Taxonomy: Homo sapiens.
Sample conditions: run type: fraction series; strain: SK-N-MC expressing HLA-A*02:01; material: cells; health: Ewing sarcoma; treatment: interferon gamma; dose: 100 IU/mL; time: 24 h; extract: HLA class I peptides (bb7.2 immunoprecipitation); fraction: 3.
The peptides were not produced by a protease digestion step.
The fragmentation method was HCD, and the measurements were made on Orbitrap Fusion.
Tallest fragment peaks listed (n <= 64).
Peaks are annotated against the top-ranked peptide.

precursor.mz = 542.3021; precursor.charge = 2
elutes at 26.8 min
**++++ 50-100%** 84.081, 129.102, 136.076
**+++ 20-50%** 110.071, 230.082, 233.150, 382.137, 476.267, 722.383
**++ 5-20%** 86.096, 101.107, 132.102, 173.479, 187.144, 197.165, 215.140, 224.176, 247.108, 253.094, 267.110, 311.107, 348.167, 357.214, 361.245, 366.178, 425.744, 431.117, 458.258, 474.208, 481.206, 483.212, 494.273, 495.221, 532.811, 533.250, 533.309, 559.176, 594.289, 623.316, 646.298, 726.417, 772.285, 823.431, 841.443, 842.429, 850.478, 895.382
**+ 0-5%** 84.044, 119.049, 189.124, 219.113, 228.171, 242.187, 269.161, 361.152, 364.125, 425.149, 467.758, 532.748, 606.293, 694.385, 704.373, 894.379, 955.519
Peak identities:
Imm-K-NH3	84.081
Imm-L/I	86.096
a1	101.107
Imm-H	110.071
y1	132.102
Imm-Y	136.076
b2-H2O	224.176
b2	242.187
y2	269.161
Peptide: KLYTTAHHL, 60% or something unlisted, 40%
Probable co-eluting peptide: KLDHEVKTL (2+, m/z 541.82): y2 233.150, b3 357.214, y3 361.245, b4 494.273, b5 623.316, b6 722.383, y6 726.417, y7 841.443, b7 850.478